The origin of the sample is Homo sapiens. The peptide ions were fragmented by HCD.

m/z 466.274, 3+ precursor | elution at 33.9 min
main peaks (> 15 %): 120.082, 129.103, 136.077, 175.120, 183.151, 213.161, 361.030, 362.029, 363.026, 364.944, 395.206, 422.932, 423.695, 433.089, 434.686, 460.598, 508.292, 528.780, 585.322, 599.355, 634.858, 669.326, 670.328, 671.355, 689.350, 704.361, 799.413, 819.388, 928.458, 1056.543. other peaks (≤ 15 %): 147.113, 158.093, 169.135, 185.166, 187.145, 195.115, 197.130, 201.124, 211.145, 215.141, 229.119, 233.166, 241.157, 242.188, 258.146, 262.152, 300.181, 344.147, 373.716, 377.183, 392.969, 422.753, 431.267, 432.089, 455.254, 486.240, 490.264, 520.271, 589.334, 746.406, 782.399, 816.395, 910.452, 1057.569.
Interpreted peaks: y3 at 395.206 | y4 at 508.292 | y7 at 928.458 | y5 at 671.355 | y9++ at 585.322 | y8++ at 528.780 | p-NH3+++ at 460.598 | y6 at 799.413 | y10++ at 634.858 | Imm-Y at 136.077 | y1 at 175.120 | int. VL at 213.161 | b2-NH3 at 211.145 | int. VL-CO at 185.166 | int. LK at 242.188 | y8-NH3++ at 520.271 | y7-H2O at 910.452 | int. KE at 258.146 | y1-NH3 at 158.093
Assignment: KVLKEQYLGYR (prob. 99%)
Mods: none | Organism: Homo sapiens